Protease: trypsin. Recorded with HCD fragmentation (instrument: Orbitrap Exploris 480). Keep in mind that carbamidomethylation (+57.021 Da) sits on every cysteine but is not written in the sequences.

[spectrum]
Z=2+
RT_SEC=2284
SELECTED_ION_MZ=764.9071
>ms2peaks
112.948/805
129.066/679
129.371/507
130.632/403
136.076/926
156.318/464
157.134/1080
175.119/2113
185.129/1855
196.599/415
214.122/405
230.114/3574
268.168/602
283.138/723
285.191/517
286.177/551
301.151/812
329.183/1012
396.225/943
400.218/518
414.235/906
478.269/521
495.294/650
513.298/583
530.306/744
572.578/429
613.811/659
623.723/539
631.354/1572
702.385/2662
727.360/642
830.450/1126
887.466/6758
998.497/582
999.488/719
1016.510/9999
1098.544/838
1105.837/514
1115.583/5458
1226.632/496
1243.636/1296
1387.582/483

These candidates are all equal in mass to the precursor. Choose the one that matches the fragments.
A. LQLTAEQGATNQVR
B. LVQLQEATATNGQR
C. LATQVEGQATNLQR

Option C, LATQVEGQATNLQR.

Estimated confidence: 0.99
Assignments: 157.134 = a2, 175.119 = y1, 185.129 = b2, 230.114 = TQ internal, 268.168 = b3-H2O, 283.138 = ATQ-H2O internal, 286.177 = b3, 301.151 = ATQ internal, 329.183 = TQV internal, 396.225 = b4-H2O, 400.218 = ATQV internal, 414.235 = b4, 495.294 = b5-H2O, 513.298 = b5, 530.306 = y4, 613.811 = y11-NH3 2+, 631.354 = y5, 702.385 = y6, 830.450 = y7, 887.466 = y8, 998.497 = y9-H2O, 999.488 = y9-NH3, 1016.510 = y9, 1098.544 = y10-NH3, 1115.583 = y10, 1226.632 = b12, 1243.636 = y11